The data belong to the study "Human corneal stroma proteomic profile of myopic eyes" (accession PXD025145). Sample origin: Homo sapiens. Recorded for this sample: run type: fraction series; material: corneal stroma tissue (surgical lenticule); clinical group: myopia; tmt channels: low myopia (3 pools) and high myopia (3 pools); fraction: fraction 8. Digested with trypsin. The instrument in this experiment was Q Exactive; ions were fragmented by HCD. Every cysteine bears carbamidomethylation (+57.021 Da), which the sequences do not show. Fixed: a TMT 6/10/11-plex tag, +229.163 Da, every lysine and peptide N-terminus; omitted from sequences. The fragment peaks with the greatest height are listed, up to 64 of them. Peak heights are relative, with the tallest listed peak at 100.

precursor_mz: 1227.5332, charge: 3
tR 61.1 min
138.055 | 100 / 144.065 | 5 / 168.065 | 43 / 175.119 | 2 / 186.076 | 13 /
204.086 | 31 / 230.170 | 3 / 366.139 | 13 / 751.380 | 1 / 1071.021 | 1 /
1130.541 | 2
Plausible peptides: no peptide assigned
Neutral mass: 3679.578 Da